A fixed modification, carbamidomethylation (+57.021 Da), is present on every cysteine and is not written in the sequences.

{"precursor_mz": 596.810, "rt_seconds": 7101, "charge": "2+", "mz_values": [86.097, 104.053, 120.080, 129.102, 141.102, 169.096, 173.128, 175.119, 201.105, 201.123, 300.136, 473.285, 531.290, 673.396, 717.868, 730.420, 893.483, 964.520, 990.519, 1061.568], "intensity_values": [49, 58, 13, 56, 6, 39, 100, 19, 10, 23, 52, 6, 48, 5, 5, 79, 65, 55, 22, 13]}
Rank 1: MPAYGSIVAAGR
Posterior probability: 0.99
Not ruled out: -
Mods: none; Elemental formula: C52H85N15O15S; Calculated mass: 1191.6070 Da; Intensity explained: 87%; Backbone bonds with an ion: 7 of 11; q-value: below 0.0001; From protein: Xaa-Pro aminopeptidase (pepP, Q88CI1); Taxon: Pseudomonas putida; Precursor neutral mass: 1191.605 Da
Annotated peaks: 86.10 imm. L/I, 104.05 imm. M, 141.10 int(PA-CO), 169.10 int(PA), 173.13 int(SI-CO), 175.12 y1, 201.11 a2, 201.12 int(SI), 300.14 b3, 473.29 y5, 531.29 y11(2+), 673.40 y7, 730.42 y8, 893.48 y9, 964.52 y10, 1061.57 y11

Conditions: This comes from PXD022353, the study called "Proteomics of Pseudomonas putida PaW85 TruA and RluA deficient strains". organism=Pseudomonas putida KT2440. Sample conditions: strain: PaW85 (KT2440 isogenic); material: whole cells; genotype: wild type; medium: M9 glucose + casamino acids; time: mid-log phase. Digest: trypsin. Instrument | LTQ Orbitrap XL.